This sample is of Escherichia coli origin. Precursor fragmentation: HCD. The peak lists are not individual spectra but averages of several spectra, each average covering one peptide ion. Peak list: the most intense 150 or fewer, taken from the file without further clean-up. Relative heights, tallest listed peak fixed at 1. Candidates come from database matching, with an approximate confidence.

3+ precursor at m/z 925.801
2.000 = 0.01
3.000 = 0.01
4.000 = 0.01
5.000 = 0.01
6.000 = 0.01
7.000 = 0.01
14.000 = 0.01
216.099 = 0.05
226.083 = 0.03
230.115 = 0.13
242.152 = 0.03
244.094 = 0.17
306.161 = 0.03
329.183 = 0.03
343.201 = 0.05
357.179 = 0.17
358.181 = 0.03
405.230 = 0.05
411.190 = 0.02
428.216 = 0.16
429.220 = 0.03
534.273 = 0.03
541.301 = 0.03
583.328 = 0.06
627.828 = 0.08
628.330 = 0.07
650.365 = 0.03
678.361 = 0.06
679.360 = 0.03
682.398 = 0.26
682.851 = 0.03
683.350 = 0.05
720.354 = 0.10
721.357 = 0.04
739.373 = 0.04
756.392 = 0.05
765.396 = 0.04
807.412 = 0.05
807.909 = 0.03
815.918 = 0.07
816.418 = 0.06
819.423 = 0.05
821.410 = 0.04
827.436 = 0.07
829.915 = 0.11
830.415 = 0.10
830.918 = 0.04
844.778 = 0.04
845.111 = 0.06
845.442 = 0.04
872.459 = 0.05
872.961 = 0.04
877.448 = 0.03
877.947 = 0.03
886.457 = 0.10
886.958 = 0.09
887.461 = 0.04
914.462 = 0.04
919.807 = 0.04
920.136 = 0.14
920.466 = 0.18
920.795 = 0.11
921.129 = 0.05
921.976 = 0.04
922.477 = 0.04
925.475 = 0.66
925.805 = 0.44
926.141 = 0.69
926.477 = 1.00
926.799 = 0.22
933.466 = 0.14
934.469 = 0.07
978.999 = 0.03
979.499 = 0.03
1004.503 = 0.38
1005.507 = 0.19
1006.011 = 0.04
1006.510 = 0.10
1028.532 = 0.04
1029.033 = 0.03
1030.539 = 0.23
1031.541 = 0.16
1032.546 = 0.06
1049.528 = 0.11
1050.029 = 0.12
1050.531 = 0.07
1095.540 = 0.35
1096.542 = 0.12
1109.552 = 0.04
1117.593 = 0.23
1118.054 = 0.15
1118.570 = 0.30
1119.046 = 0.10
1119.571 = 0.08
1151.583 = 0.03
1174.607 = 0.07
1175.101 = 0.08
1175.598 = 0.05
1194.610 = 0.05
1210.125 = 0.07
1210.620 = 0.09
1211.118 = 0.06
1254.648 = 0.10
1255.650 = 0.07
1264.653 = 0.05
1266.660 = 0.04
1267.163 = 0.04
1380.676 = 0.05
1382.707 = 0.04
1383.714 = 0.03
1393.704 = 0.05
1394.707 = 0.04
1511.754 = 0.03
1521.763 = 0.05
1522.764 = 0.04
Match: NELALHSKEELEQHLANVWEVMR
Match confidence: 99%
Theoretical neutral mass: 2774.3810 Da
Matched intensity: 73%
Protein: L-serine dehydratase 2 (sdaB, P30744)
Position in protein: 195-217
Species: Escherichia coli
Assigned peaks:
216.099 a2
226.083 b2-H2O
244.094 b2
306.161 y2
329.183 a3
357.179 b3
358.181 b3 M+1
405.230 y3
411.190 b4-NH3
428.216 b4
429.220 b4 M+1
534.273 y4
541.301 b5
627.828 y10++
628.330 y10++ M+1
650.365 a6
678.361 b6
679.360 b6 M+1
682.851 y11-H2O++
683.350 y11-NH3++
720.354 y5
721.357 y5 M+1
765.396 b7
819.423 y6
829.915 b14++
830.415 b14++ M+1
830.918 b14++ M+2
844.778 y21+++
845.111 y21+++ M+1
845.442 y21+++ M+2
877.448 y14++
877.947 b15-NH3++
886.457 b15++
886.958 b15++ M+1
887.461 b15++ M+2
919.807 precursor-H2O+++
920.136 precursor-NH3+++
920.466 precursor-NH3+++ M+1
920.795 precursor-NH3+++ M+2
921.129 precursor-NH3+++ M+3
921.976 b16++
922.477 b16++ M+1
925.805 precursor+++
926.141 precursor+++ M+1
926.477 precursor+++ M+2
926.799 precursor+++ M+3
933.466 y7
934.469 y7 M+1
978.999 b17++
979.499 b17++ M+1
1004.503 y8
1005.507 y8 M+1
1006.510 y8 M+2
1028.532 b18++
1029.033 b18++ M+1
1049.528 y17++
1050.029 y17++ M+1
1050.531 y17++ M+2
1109.552 y18-NH3++
1117.593 y9
1118.054 y18++
1118.570 y18++ M+1
1151.583 b10
1174.607 y19++
1175.101 y19++ M+1
1175.598 y19++ M+2
1210.125 y20++
1210.620 y20++ M+1
1211.118 y20++ M+2
1254.648 y10
1255.650 y10 M+1
1264.653 b11
1266.660 y21++
1267.163 y21++ M+1
1382.707 y11
1383.714 y11 M+1
1393.704 b12
1394.707 b12 M+1
1511.754 y12
1521.763 b13
1522.764 b13 M+1